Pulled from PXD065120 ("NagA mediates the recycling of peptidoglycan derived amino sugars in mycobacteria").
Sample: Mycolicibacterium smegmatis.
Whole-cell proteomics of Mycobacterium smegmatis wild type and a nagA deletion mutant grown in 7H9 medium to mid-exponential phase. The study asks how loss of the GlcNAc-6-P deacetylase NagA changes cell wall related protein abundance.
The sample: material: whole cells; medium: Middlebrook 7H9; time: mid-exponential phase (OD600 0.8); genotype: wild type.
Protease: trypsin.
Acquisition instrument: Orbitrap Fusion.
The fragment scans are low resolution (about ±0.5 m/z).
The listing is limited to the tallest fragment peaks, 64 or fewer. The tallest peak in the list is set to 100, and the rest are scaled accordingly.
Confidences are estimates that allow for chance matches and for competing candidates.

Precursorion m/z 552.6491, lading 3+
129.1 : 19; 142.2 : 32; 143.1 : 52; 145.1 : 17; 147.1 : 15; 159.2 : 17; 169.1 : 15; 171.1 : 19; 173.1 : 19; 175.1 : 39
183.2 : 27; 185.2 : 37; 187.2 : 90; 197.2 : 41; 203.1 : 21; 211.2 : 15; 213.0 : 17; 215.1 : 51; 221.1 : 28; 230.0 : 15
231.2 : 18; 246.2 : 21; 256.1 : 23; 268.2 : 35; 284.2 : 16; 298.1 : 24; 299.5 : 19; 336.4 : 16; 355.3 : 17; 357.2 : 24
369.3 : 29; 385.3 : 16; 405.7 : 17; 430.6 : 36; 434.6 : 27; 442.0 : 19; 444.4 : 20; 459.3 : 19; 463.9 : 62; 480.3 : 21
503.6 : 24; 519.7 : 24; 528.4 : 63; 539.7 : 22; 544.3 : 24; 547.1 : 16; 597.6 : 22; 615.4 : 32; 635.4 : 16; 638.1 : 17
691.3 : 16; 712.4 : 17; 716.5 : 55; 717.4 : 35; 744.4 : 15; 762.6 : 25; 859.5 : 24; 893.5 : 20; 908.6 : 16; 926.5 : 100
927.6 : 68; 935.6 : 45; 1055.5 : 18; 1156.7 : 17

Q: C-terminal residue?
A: Arginine, i.e. R.

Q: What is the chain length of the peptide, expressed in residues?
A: Length: 16 residues.

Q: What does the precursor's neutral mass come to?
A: 1654.925 Da = 3 × (m/z − 1.00728).

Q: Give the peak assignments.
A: 175.1 is y1, 187.2 is a2, 197.2 is b2-H2O, 215.1 is b2, 268.2 is b3-H2O, 369.3 is b4-H2O, 463.9 is y9²⁺, 528.4 is y5, 615.4 is y6, 635.4 is y12²⁺, 712.4 is b7-H2O or y14-H2O²⁺, 716.5 is y7, 926.5 is y9, 927.6 is y9 13C, 1055.5 is y10, 1156.7 is y11

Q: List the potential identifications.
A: LTATLTEPLTSPAGKR, secure

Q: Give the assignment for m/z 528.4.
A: Ion: y5. m/z: 528.4. Corresponds to the last 5 residues (PAGKR), charge 1+.

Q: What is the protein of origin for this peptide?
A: Molybdopterin molybdenumtransferase (MSMEG_0862, A0QQS7), residues 329 to 344 (shared; other genes: 1).

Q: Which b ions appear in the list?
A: b2.

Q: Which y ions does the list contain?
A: y1, y5, y6, y7, y9, y10, y11 and y12.